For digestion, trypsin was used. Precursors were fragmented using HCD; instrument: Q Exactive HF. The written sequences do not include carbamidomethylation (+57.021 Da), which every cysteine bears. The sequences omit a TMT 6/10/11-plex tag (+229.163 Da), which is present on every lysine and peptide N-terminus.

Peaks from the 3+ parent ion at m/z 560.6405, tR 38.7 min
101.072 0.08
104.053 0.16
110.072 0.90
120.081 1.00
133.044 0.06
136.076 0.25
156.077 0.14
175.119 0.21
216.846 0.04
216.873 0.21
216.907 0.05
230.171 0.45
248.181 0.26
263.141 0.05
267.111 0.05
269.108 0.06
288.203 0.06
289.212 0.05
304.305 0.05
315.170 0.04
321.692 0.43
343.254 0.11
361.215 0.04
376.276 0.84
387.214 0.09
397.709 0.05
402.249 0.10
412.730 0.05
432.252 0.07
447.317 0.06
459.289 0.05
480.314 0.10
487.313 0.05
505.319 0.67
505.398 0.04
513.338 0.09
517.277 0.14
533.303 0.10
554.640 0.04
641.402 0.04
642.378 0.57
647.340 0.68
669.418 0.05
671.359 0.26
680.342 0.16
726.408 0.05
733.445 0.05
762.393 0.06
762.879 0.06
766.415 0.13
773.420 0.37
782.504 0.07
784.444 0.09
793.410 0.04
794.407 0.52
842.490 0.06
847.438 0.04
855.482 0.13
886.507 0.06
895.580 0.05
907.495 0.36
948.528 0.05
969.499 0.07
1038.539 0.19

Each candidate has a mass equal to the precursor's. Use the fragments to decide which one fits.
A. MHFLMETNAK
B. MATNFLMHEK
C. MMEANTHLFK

Option: B; peptide: MATNFLMHEK.

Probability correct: 99%
Ions assigned:
mz,ion
104.053,imm(M)
110.072,imm(H)
120.081,imm(F)
230.171,tag ion
267.111,HE internal
269.108,MH internal
321.692,y3^2
361.215,b1
376.276,y1
387.214,y4^2
432.252,b2
487.313,y2-18
505.319,y2
533.303,b3
554.640,prec-18^3
642.378,y3
647.340,b4
766.415,a5
773.420,y4
794.407,b5
886.507,y5
907.495,b6
1038.539,b7